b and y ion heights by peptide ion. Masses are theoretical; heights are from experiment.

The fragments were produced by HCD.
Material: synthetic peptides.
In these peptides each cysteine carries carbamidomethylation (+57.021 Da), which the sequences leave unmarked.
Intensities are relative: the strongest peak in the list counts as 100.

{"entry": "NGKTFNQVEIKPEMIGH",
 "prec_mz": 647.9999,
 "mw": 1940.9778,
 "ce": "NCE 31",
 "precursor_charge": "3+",
 "mz": [156.077,172.072,213.098,229.115,300.167,326.182,331.666,342.163,395.696,401.214,406.210,445.230,457.223,462.752,509.751,527.273,548.283,576.808,586.265,640.837,662.326,683.318,697.858,743.388,771.393,790.384,808.909,811.413,821.917,865.451,885.964,889.453,893.961,914.475,924.497,1018.495,1053.540,1131.579,1152.608,1259.674],
 "intensity": [100,4,48,5,6,11,3,11,12,10,12,6,9,5,4,4,4,4,3,4,7,68,11,3,14,14,3,15,26,2,6,6,5,2,9,11,16,8,5,1],
 "label": ["y1+","b2+","y2+","y4++","b3+","y3+","b6++","y6++","b7++","b4+","y7++","b8++","y4+","y8++","b9++","y9++","b5+","y10++","y5+","y11++","b6+","y6+","y12++","b13++","y13++","b7+","b14++","y7+","y14++","b15++","y15++","b8+","b16++","y16++","y8+","b9+","y9+","b10+","y10+","b11+"]}

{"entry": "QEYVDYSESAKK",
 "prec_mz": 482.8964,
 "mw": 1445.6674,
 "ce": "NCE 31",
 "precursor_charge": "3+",
 "mz": [147.113,217.142,258.108,275.208,281.663,325.179,346.245,406.711,421.172,433.277,464.225,513.759,520.240,562.320,595.290,635.267,649.352,650.788,798.330,812.415,927.442,1026.510],
 "intensity": [12,4,12,14,2,14,9,24,12,56,34,20,4,42,10,13,100,4,2,32,53,8],
 "label": ["y1+","y4++","b2+","y2+","y5++","y6++","y3+","y7++","b3+","y4+","y8++","y9++","b4+","y5+","y10++","b5+","y6+","b11++","b6+","y7+","y8+","y9+"]}

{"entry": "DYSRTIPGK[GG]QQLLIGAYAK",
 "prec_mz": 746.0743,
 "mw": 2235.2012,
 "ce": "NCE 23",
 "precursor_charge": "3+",
 "mz": [147.113,218.150,381.213,452.250,509.272,522.231,552.824,566.791,622.356,630.820,673.893,694.849,735.440,736.362,750.930,807.934,833.415,848.524,864.476,890.437,928.505,976.583,979.563,1010.037,1045.555,1104.641,1132.575,1260.633,1403.801],
 "intensity": [3,4,4,1,17,3,3,7,17,7,3,7,26,100,75,6,2,20,7,5,3,17,3,2,2,11,6,2,2],
 "label": ["y1+","y2+","y3+","y4+","y5+","b4+","y10++","b9++","y6+","b10++","y11++","b11++","y7+","b6+","y13++","b13++","b7+","y8+","b14++","b8+","b16++","y9+","y17++","b17++","b18++","y10+","b9+","b10+","y12+"]}

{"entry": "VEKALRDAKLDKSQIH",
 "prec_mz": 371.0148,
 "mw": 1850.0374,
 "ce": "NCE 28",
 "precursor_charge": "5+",
 "mz": [156.077,229.118,242.629,269.161,280.824,306.677,323.522,337.870,347.201,357.213,364.190,397.219,406.735,420.732,428.250,437.577,442.253,475.272,484.251,484.780,498.951,506.301,520.298,541.649,612.346,727.373,840.457,883.500],
 "intensity": [100,15,4,19,2,16,5,1,46,7,24,5,40,47,6,3,9,13,43,11,65,16,5,8,14,13,3,5],
 "label": ["y1+","b2+","y4++","y2+","y7+++","y5++","y8+++","b9+++","y9+++","b3+","y6++","y3+","b7++","y7++","b4+","y11+++","b8++","y12+++","y4+","y8++","y13+++","b9++","y9++","y14+++","y5+","y6+","y7+","b8+"]}